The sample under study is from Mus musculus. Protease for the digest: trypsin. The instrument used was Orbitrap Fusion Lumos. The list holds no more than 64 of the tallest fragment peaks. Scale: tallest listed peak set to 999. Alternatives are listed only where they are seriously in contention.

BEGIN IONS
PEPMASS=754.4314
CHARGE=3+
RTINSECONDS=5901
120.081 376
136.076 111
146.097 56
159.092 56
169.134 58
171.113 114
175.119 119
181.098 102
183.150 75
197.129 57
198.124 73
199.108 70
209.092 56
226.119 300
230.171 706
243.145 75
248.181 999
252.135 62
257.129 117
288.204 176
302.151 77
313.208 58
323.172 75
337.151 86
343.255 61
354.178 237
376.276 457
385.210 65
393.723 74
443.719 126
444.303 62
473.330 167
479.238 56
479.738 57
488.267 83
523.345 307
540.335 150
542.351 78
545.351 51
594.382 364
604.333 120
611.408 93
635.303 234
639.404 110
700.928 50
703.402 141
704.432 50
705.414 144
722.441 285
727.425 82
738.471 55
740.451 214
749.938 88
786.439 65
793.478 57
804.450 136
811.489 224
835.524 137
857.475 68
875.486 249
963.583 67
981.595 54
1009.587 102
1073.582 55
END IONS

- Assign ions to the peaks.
  230.171 whole tag, 376.276 y(1), 120.081 imm. F, 594.382 y(3), 523.345 y(2), 722.441 y(4), 875.486 b(6), 354.178 internal PQQ, 811.489 b(6)-64, 740.451 b(5)-64, 540.335 b(3)-64, 705.414 y(4)-17, 703.402 b(4), 835.524 y(5), 804.450 b(5), 604.333 b(3), 639.404 b(4)-64, 1009.587 b(8)-64, 857.475 b(6)-18, 963.583 y(6), 786.439 b(5)-18, 1073.582 b(8), 704.432 y(4)-18

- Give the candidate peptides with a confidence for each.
  [+229.1629]-M[+15.9949]LNVTAPTPQQLQAFK[+229.1629] - 0.99

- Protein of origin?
  Serine/threonine-protein kinase B-raf (Braf, P28028), residues 469 to 484.

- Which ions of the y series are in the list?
  y1, y2, y3, y4, y5 and y6.

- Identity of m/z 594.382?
  What appears at m/z 594.382 is y(3), namely the last 3 residues (AFK), charge 1+.